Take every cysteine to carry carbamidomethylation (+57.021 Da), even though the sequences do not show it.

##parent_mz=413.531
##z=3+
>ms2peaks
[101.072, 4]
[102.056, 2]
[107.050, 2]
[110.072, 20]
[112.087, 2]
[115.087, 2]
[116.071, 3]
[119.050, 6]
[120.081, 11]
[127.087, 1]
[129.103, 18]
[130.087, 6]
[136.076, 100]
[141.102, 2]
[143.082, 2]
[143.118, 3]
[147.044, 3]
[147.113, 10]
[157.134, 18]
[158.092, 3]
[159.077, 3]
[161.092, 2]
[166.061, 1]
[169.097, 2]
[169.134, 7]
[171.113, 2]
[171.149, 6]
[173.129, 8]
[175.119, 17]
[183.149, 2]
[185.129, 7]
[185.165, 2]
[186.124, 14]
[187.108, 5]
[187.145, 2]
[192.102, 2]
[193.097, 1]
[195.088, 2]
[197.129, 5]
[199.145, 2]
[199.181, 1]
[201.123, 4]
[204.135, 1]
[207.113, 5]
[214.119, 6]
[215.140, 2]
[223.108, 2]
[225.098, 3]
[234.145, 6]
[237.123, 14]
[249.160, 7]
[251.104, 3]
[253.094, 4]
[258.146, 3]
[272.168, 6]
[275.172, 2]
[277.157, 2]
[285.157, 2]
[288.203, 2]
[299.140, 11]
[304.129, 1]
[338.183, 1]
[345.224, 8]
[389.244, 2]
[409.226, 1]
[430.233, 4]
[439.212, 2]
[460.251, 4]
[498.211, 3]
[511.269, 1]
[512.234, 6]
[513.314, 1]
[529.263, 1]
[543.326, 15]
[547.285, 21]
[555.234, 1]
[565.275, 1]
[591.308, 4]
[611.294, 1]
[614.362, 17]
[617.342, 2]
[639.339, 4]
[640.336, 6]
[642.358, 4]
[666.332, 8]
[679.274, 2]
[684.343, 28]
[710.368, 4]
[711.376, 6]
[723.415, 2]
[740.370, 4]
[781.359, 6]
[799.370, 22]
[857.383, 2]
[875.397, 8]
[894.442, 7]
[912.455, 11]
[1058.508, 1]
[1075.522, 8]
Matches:
1) YYLDHSDAVR, 99%
Modifications: none
Molecular formula: C55H79N15O18
Calculated mass: 1237.5728 Da
Explained intensity: 47%
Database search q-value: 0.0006
Species: Trypanosoma brucei
Precursor neutral mass: 1237.571 Da
Order not fixed by the main ion series: A8-V9
Peak assignments: y1 175.119, y3 345.224, y4 460.251, y5 547.285, y6 684.343, y7 799.370, y8 912.455, y9 1075.522, y1-NH3 158.092, y6-H2O 666.332, y7-H2O 781.359, y8-H2O 894.442, a2 299.140, int AV-CO 143.118, int AV 171.113, int HS 225.098, int YL-CO 249.160, int DH 253.094, int YL 277.157, immonium H 110.072, immonium R-NH3 112.087, immonium Y 136.076

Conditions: This one is from Trypanosoma brucei. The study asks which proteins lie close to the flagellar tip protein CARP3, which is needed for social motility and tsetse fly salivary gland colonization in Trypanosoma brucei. Sample details: material: cells; time: bloodstream form. Proteolysis: trypsin. The data come from Q Exactive. The peak lists were processed by MaxQuant, which moves fragments of known charge to their 1+ m/z.